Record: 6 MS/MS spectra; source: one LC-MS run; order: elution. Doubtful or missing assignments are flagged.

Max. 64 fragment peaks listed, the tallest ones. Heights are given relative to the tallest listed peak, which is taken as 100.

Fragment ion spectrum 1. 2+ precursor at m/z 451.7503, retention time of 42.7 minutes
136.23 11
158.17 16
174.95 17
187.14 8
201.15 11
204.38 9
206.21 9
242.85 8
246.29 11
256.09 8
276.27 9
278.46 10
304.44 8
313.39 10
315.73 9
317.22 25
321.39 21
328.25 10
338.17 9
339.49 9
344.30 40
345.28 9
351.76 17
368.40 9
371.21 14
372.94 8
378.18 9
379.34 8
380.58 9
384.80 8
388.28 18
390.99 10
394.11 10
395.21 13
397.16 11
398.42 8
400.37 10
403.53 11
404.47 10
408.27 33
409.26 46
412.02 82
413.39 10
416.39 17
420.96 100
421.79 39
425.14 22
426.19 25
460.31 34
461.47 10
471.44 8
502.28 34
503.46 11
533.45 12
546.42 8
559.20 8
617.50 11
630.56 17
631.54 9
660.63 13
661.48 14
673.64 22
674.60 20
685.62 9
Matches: none found
Neutral mass: 901.486 Da

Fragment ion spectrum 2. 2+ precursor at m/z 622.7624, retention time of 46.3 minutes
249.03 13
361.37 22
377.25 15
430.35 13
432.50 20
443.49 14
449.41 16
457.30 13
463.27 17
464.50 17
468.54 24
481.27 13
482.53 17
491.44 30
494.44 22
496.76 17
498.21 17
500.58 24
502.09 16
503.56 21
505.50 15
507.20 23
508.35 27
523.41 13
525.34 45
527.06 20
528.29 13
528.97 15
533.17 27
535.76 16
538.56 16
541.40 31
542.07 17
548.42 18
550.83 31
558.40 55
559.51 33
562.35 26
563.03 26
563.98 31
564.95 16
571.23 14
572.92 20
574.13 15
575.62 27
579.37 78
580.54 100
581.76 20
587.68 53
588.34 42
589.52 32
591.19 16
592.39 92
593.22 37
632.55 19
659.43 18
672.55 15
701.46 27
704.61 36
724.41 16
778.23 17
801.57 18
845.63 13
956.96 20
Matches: not identified
Neutral mass: 1243.510 Da

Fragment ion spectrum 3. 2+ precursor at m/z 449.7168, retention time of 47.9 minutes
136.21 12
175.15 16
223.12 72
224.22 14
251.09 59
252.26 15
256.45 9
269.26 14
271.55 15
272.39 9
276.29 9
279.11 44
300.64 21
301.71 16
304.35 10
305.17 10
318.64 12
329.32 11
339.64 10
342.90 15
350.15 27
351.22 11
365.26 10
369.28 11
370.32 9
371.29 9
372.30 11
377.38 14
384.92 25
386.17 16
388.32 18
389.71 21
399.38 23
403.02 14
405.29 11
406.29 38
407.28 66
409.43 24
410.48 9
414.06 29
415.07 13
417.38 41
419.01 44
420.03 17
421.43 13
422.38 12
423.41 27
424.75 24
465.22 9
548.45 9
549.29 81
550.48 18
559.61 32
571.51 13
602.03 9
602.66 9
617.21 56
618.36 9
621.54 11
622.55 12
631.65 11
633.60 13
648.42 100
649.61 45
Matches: {"SYVDGTTR": "90%"}
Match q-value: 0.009
Neutral mass: 897.419 Da
Peak assignments: imm. Y (136.21), y1+ (175.15), a2+ (223.12), b2+ (251.09), y2+ (276.29), b3+ (350.15), y3+ (377.38), y7++ (406.29), b4+ (465.22), y5+ (549.29), y5+ isotope (550.48), y6+ (648.42), y6+ isotope (649.61)

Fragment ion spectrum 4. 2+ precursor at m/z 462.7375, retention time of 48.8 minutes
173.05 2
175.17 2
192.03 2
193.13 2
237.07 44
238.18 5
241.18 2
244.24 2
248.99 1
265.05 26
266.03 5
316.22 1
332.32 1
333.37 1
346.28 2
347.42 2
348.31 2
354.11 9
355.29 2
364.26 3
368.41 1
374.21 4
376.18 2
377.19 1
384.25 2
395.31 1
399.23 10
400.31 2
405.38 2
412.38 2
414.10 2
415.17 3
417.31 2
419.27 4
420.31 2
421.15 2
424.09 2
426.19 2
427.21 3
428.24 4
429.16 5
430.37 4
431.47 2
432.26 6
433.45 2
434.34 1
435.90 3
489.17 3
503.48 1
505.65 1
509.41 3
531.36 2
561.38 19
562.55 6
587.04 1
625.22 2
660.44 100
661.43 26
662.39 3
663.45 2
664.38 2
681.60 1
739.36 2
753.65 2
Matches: {"TYVDTTPK": "50%"}
Neutral mass: 923.460 Da
Peak assignments: a2+ (237.07), y2+ (244.24), b2+ (265.05), b3+ (364.26), y4-H2O+ (428.24), y5+ (561.38), y5+ isotope (562.55), y6+ (660.44), y6+ isotope (661.43)

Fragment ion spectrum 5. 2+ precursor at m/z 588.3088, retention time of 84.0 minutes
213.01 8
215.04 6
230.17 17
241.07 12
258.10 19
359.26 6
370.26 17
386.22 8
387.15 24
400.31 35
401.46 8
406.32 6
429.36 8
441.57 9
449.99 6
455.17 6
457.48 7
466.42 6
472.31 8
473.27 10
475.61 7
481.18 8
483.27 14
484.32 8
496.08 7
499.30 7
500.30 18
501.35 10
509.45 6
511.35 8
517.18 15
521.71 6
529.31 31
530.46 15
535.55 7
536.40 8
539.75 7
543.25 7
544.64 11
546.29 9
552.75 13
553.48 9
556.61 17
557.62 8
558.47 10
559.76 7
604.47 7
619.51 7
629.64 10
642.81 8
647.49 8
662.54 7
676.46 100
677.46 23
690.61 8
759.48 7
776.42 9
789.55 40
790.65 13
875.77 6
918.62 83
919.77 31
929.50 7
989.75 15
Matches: {"WAELFEPGVK": "98%"}
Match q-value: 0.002
Neutral mass: 1174.603 Da
Peak assignments: a2+ (230.17), b2+ (258.10), a3+ (359.26), b3+ (387.15), y4+ (400.31), y4+ isotope (401.46), a4+ (472.31), b4+ (500.30), y5-H2O+ (511.35), y5+ (529.31), b5+ (647.49), y6+ (676.46), y6+ isotope (677.46), b6+ (776.42), y7+ (789.55), y7+ isotope (790.65), y8+ (918.62), y8+ isotope (919.77), y9+ (989.75)

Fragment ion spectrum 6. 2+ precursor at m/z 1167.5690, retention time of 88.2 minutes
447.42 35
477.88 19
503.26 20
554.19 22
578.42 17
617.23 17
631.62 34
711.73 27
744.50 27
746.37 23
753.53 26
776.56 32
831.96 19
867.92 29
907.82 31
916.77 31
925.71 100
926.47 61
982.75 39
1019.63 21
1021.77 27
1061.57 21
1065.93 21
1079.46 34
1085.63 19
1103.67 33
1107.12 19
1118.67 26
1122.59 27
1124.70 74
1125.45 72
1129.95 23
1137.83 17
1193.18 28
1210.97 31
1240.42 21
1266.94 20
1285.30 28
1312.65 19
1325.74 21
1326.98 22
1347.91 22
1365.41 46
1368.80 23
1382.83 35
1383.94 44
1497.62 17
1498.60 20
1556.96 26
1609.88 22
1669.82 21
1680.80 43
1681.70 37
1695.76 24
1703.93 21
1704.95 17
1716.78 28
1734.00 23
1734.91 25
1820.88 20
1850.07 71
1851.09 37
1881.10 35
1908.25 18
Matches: none found
Neutral mass: 2333.123 Da

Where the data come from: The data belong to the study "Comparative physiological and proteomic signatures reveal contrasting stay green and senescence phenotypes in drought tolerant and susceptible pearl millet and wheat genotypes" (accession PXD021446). The study's record names Triticum aestivum and [Pennisetum] glaucum subsp. monodii. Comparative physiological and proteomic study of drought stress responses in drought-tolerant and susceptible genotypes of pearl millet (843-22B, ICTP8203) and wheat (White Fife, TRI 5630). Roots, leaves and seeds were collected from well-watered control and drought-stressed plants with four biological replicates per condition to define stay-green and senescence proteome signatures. Digestion was done with trypsin. Fragmentation was carried out by CID, with LTQ Orbitrap Elite as the instrument. Low-resolution MS/MS; allow 0.5 m/z on fragment masses.